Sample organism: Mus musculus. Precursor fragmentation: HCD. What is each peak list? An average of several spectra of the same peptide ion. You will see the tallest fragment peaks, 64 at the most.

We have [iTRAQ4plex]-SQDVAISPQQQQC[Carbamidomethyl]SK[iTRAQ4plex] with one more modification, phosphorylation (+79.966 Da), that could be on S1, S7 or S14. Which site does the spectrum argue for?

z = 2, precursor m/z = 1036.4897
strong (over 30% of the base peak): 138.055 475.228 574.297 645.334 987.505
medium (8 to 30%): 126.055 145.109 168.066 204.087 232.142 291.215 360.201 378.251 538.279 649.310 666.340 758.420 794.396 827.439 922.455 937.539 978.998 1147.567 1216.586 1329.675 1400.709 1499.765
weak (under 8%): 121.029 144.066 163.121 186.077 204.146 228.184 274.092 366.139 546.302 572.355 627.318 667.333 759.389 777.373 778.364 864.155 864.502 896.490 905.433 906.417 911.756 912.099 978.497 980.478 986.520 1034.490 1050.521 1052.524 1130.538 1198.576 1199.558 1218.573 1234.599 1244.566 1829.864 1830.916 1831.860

The modification sits at S7, so the peptide is [iTRAQ4plex]-SQDVAIS[Phospho]PQQQQC[Carbamidomethyl]SK[iTRAQ4plex]. The assignment to S7 agrees with b3 at 475.228, b5 at 645.334 and b6 at 758.420, while the assignment to S1 does not. Modification at S7 explains y3 at 538.279, y4 at 666.340 and y8 at 1147.567; modification at S14 does not.

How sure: high
Matched peaks: 145.109 = whole tag, 204.146 = a1, 232.142 = b1, 291.215 = y1, 360.201 = b2, 378.251 = y2, 475.228 = b3, 538.279 = y3, 546.302 = a4, 574.297 = b4, 627.318 = b5-H2O, 645.334 = b5, 649.310 = y4-NH3, 666.340 = y4, 667.333 = y4 isotope, 758.420 = b6, 777.373 = y5-NH3, 778.364 = y5-NH3 isotope, 794.396 = y5, 827.439 = b7-H3PO4, 905.433 = y6-NH3, 922.455 = y6, 987.505 = prec-H3PO4++, 1050.521 = y7, 1130.538 = y8-NH3, 1147.567 = y8, 1216.586 = y9-H3PO4, 1329.675 = y10-H3PO4, 1400.709 = y11-H3PO4